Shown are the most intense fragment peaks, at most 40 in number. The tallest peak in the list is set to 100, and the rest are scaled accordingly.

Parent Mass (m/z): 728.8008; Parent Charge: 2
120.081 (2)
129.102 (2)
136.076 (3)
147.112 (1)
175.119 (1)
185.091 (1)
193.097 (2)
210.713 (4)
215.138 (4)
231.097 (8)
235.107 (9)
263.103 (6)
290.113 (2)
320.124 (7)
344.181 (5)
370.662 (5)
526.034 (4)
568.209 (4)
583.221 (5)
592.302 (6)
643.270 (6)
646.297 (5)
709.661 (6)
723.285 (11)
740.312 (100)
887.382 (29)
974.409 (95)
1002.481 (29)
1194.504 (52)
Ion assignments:
175.119: y1
643.270: y6
740.312: y7
370.662: y7 2+
887.382: y8
974.409: y9
1194.504: y11
263.103: b2
320.124: b3
723.285: y7-NH3
235.107: a2
120.081: immonium F
136.076: immonium Y
Proposed peptide: DFGYSFPC(cam)D(-h2o)GPGR
Confidence: probable, 85%
Alternative assignments: none
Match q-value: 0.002; Source protein: Photosystem I P700 chlorophyll a apoprotein A2 (psaB, P09144); Protein positions: 553-565; Organism: Chlamydomonas reinhardtii

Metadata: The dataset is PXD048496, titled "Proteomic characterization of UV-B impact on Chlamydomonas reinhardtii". In terms of species, the sample is from Chlamydomonas reinhardtii. The sample: material: cells, membrane-enriched pellet; treatment: UV-B; time: 16 h; medium: High Salt Medium. Proteins were subjected to digestion with trypsin. The experiment used Q Exactive HF as its mass spectrometer.